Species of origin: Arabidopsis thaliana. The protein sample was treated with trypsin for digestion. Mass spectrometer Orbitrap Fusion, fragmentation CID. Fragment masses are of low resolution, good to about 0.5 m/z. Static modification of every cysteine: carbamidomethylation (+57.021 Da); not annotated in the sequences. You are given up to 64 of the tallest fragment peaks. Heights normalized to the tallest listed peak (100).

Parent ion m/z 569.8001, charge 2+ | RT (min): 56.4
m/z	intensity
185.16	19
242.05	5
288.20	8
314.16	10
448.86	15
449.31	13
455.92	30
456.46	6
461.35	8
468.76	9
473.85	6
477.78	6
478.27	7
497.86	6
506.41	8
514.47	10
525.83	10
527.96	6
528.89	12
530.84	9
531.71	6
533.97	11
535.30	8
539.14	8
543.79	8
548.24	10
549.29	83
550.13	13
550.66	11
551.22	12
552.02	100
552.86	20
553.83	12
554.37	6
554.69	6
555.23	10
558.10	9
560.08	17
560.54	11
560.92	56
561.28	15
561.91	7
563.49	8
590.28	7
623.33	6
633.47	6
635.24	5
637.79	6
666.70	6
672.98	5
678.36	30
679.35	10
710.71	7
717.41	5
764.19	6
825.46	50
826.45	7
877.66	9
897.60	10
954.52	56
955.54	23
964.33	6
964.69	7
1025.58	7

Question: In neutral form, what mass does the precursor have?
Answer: 1137.586 Da, the result of (m/z minus 1.00728) times 2.

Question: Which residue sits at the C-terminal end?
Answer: That is arginine (R).

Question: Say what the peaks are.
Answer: y2+ (288.20); y4+ (549.29); y5+ (678.36); y6+ (825.46); y7+ (954.52); y7++ (477.78); y8+ (1025.58); b2+ (185.16); b3+ (314.16); b4+ (461.35); b5+ (590.28); y7-H2O++ (468.76); parent-H2O++ (560.92); y4+ M+1 (550.13); y5+ M+1 (679.35); y6+ M+1 (826.45); y7+ M+1 (955.54)

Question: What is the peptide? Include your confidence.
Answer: IAEFENFLR (confidence 0.99)

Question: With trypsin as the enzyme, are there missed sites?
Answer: No.